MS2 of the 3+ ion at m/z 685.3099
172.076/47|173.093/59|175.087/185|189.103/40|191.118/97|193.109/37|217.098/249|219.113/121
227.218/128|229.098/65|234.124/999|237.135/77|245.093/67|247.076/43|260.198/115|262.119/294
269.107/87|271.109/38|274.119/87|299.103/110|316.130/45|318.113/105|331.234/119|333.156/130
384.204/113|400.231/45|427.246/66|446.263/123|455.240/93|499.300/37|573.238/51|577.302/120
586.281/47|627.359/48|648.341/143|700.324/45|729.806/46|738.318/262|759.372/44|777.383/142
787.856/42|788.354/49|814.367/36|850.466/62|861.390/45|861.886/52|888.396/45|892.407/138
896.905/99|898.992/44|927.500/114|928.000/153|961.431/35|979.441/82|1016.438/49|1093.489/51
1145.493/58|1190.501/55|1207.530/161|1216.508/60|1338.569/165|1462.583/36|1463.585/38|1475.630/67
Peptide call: NFAFVHMNNSDEAMDAIK
Estimated probability: 99%
Not ruled out: none in contention
PTMs: none
Elemental formula: C88H132N24O29S2
Mass error: +2.2 ppm
Explained intensity: 70%
Cleavages seen: 15 of 17
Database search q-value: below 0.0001
Organism: Danio rerio
Neutral mass: 2052.908 Da
Residues whose order the peaks leave open: N1-F2, I17-K18
Peak annotations:
  260.198 y2
  331.234 y3
  446.263 y4
  577.302 y5
  648.341 y6
  777.383 y7
  892.407 y8
  979.441 y9
  1093.489 y10
  1207.530 y11
  1338.569 y12
  1475.630 y13
  738.318 y13++
  787.856 y14++
  861.390 y15++
  896.905 y16++
  262.119 b2
  333.156 b3
  961.431 b8
  759.372 y7-H2O
  1190.501 y11-NH3
  729.806 y13-NH3++
  888.396 y16-NH3++
  245.093 b2-NH3
  316.130 b3-NH3
  1145.493 b10-NH3
  234.124 a2
  191.118 int(FA-CO)
  219.113 int(FA)
  237.135 int(VH)
  247.076 int(MD)
  269.107 int(HM)
  318.113 int(AMD)
  384.204 int(FVH)
  455.240 int(AFVH)
  788.354 y14++ isotope
  861.886 y15++ isotope

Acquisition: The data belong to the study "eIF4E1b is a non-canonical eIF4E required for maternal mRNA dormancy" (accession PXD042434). Species sampled: Danio rerio. Peptides were generated by digestion with trypsin. The fragments were produced by HCD.